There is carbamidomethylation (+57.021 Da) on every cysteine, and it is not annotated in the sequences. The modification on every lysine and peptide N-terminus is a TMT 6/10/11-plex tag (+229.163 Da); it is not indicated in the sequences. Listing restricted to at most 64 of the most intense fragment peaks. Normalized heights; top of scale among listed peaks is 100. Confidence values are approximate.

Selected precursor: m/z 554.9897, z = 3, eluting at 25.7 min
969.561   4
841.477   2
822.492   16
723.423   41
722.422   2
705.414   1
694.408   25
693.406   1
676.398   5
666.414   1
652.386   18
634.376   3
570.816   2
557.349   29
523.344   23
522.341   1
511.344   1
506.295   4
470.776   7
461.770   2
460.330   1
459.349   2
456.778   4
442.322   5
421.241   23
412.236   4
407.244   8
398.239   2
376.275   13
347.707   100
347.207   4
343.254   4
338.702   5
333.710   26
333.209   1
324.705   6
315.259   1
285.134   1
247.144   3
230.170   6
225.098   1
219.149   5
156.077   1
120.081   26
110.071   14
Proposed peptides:
1. LVN(+0.98)HFVAEFK (99%)
Precursor mass error: -4.4 ppm
Explained intensity: 86%
Bonds covered: 9 of 9
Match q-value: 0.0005
Measured neutral mass: 1661.947 Da
Fragment ions:
969.561   4 (y6)
841.477   2 (b5)
822.492   16 (y5)
723.423   41 (y4)
722.422   2 (unknown)
705.414   1 (y4-H2O)
694.408   25 (b4)
693.406   1 (unknown)
676.398   5 (b4-H2O)
666.414   1 (a4)
652.386   18 (y3)
634.376   3 (y3-H2O)
570.816   2 (b8²⁺)
557.349   29 (b3)
523.344   23 (y2)
522.341   1 (unknown)
511.344   1 (unknown)
506.295   4 (b7²⁺)
470.776   7 (b6²⁺)
461.770   2 (b6-H2O²⁺)
460.330   1 (unknown)
459.349   2 (unknown)
456.778   4 (unknown)
442.322   5 (b2)
421.241   23 (b5²⁺)
412.236   4 (b5-H2O²⁺)
407.244   8 (unknown)
398.239   2 (unknown)
376.275   13 (y1)
347.707   100 (b4²⁺)
347.207   4 (unknown)
343.254   4 (b1)
338.702   5 (b4-H2O²⁺)
333.710   26 (unknown)
333.209   1 (unknown)
324.705   6 (unknown)
315.259   1 (a1)
285.134   1 (internal HF)
247.144   3 (internal FV)
230.170   6 (tag ion)
225.098   1 (unknown)
219.149   5 (internal FV-CO)
156.077   1 (unknown)
120.081   26 (immonium F)
110.071   14 (immonium H)

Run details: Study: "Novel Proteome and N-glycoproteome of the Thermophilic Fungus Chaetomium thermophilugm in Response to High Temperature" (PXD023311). The sample analysed here came from Thermochaetoides thermophila. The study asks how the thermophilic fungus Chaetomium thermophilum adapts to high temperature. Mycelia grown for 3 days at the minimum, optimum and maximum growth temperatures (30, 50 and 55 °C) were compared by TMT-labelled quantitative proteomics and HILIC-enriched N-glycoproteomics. Experimental condition: strain: CGMCC 3.17990; material: mycelium; medium: CCM medium; time: 3 days growth; temperature: 30, 50 and 55 °C mixed in one TMT set; fraction: 6. The enzyme used for digestion was trypsin. Spectra from Q Exactive Plus, fragmentation method HCD.